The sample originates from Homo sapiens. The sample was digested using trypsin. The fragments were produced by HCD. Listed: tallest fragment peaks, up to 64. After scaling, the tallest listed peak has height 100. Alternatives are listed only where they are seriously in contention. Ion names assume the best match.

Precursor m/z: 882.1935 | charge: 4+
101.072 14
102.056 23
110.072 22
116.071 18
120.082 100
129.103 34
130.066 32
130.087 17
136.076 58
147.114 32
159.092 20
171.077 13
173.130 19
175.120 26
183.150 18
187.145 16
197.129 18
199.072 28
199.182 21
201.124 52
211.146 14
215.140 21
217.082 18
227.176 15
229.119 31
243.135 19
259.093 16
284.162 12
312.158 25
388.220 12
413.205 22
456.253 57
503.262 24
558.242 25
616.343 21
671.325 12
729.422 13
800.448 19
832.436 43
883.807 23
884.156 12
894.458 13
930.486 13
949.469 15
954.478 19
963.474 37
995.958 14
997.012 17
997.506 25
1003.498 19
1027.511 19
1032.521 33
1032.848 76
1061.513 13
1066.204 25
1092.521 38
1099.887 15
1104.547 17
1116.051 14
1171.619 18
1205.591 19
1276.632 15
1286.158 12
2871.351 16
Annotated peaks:
- y1, 175.120
- y4, 503.262
- y5, 616.343
- y6, 729.422
- y7, 800.448
- y10, 1171.619
- y23(3+), 954.478
- y24(3+), 1003.498
- y25(3+), 1032.521
- y26(3+), 1066.204
- b2, 217.082
- y8-H2O(2+), 456.253
- y17-NH3(2+), 1027.511
- y21-H2O(2+), 1276.632
- b2-H2O, 199.072
- b3-H2O, 312.158
- b4-H2O, 413.205
- b18-H2O(2+), 1104.547
- a1, 102.056
- immonium Q, 101.072
- immonium F, 120.082
- immonium Y, 136.076
- y25(3+) 13C, 1032.848
Putative peptide: ESLTSFYQEEIQERDEKIEELEALLQEAR (highly likely)
PTMs: none
Formula: C152H241N39O57
Mass error: +8.2 ppm
Intensity explained: 45%